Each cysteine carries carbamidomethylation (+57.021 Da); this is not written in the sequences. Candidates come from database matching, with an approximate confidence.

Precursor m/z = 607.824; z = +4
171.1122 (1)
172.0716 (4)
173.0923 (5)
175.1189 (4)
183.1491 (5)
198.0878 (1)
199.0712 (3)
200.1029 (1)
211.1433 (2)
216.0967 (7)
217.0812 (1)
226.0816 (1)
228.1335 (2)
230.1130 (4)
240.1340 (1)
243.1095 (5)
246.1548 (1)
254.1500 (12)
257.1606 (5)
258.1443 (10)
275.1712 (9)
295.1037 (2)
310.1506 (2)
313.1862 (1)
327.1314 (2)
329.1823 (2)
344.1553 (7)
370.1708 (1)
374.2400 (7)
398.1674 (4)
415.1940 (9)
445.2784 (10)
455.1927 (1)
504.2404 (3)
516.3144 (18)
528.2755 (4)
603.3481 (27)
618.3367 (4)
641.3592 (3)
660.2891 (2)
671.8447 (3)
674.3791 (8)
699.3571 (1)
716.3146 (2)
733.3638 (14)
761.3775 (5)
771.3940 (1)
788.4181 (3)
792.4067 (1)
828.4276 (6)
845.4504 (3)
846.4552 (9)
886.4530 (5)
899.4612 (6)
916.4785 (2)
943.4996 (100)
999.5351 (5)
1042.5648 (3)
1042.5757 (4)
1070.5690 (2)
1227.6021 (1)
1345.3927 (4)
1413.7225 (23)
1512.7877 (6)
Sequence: TNQAILIGHHGEAAVAGNASAAVQK (0.99)
Intensity explained: 52%
Cleavages seen: 17 of 24
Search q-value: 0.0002
Taxon: Verticillium dahliae
Neutral mass: 2427.267 Da
Peak identities:
171.1122  internal IG
172.0716  internal GN
198.0878  b2-H2O
199.0712  b2-NH3
200.1029  internal QA
216.0967  b2
228.1335  internal VQ
230.1130  internal ASA
243.1095  internal NQ
257.1606  y2-H2O
258.1443  y2-NH3
275.1712  y2
313.1862  internal QAI
327.1314  b3-NH3
329.1823  y7-NH3^2
344.1553  b3
374.2400  y3
398.1674  b4-NH3
415.1940  b4
445.2784  y4
516.3144  y5
528.2755  b5
603.3481  y6
641.3592  b6
671.8447  b13^2
674.3791  y7
761.3775  b24^3
771.3940  y8-NH3
788.4181  y8
792.4067  b16^2
828.4276  y9-NH3
845.4504  y9
899.4612  y10-NH3
916.4785  y10
1413.7225  b14
1512.7877  b15

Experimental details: The sample originates from Verticillium dahliae JR2. Sample details: strain: JR2; material: mycelium; medium: potato dextrose medium; time: 72 h growth; extract: GFP-Trap affinity pull-down. enzyme=trypsin. MS used: Q Exactive HF. Charge deconvolution was applied to those fragments whose charge was readable.